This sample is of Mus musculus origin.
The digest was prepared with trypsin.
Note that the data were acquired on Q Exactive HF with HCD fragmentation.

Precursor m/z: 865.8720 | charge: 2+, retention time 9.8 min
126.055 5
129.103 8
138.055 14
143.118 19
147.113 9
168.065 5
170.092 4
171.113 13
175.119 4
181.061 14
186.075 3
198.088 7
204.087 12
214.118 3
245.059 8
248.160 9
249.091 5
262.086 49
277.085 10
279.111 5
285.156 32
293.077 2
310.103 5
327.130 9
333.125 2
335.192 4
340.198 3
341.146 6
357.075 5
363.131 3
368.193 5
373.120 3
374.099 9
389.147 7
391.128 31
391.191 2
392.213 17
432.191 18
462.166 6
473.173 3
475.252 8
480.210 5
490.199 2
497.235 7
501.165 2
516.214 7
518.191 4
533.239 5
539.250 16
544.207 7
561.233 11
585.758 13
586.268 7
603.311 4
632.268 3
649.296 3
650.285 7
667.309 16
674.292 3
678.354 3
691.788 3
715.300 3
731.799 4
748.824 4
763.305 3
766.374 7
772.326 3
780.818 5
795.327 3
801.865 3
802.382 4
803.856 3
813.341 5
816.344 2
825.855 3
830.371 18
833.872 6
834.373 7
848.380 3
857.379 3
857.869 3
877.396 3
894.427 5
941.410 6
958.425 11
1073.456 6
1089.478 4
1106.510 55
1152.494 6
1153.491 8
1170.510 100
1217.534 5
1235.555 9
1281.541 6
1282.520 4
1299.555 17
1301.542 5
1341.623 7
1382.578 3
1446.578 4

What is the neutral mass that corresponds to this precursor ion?
M = (m/z − 1.00728) × 2 = 1729.729 Da.

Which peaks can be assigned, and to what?
129.10  y1-H2O
143.12  a2
147.11  y1
171.11  b2
214.12  int. VN
248.16  y2
249.09  int. M(+15.99)E-CO
262.09  int. NM(+15.99)
277.09  int. M(+15.99)E
285.16  b3
333.13  int. QM(+15.99)G
335.19  y3
341.15  int. PDQ
368.19  b4-CH4SO
373.12  int. NM(+15.99)E-H2O
391.13  int. NM(+15.99)E
392.21  y4
432.19  b4
475.25  y5-CH4SO
490.20  int. VNM(+15.99)E
497.24  b5-CH4SO
533.24  a5
539.25  y5
544.21  b5-NH3
561.23  b5
585.76  y10 2+
603.31  y6-CH4SO
632.27  int. PDQYQ
649.30  y6-H2O
650.29  y11 2+
667.31  y6
748.82  y13-CH4SO 2+
766.37  y7-CH4SO
780.82  y13 2+
813.34  y7-NH3
830.37  y7
833.87  parent-CH4SO 2+
834.37  parent-CH4SO 2+ iso1
894.43  y8-CH4SO
941.41  y8-NH3
958.43  y8
1073.46  y9
1106.51  y10-CH4SO
1152.49  y10-H2O
1153.49  y10-NH3
1170.51  y10
1235.56  y11-CH4SO
1281.54  y11-H2O
1282.52  y11-NH3
1299.56  y11
1446.58  y12

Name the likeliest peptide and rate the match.
* AVNM(+15.99)EPDQYQM(+15.99)GSTK	99%

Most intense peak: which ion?
The m/z 1170.510 peak is y10, meaning the last 10 residues (PDQYQMGSTK), charge 1+.

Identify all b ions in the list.
b2, b3, b4 and b5.